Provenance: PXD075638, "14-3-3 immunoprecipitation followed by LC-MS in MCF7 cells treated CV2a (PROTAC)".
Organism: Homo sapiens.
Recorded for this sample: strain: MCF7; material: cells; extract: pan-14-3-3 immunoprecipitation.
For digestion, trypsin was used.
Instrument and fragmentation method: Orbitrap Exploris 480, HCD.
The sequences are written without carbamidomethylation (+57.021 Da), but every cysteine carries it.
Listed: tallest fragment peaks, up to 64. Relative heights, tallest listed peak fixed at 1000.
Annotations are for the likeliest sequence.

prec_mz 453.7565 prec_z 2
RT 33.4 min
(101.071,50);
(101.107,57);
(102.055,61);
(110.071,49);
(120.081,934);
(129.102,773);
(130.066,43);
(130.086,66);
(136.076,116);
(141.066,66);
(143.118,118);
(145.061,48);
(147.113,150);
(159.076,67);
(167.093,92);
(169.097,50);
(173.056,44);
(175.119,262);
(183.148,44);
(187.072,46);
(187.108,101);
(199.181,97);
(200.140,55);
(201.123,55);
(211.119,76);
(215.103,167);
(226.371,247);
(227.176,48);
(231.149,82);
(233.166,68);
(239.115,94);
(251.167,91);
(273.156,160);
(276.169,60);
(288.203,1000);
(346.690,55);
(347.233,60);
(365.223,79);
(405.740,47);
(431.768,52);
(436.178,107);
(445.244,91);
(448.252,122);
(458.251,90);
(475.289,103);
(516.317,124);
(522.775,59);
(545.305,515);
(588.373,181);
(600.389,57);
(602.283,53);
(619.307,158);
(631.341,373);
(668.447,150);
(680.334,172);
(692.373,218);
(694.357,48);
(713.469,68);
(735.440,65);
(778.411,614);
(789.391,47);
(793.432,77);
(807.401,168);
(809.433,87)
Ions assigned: 175.119 y1 +R; 288.203 y2 +I; 516.317 y4 +ID; 631.341 y5 +D; 778.411 y6 +F; 276.169 b2 +KF; 619.307 b5 +DID; 602.283 b5-NH3; 101.107 a1; 445.244 precursor-NH3²⁺; 120.081 imm F
Top candidate: KFDIDIR, 99%
Modified residues: none
Molecular formula: C41H67N11O12
Calculated mass: 905.4971 Da
Mass error: +1.5 ppm
Matched intensity: 39%
Bonds covered: 5 of 6
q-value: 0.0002
Taxon: Homo sapiens
Order not fixed by the main ion series: I4-D5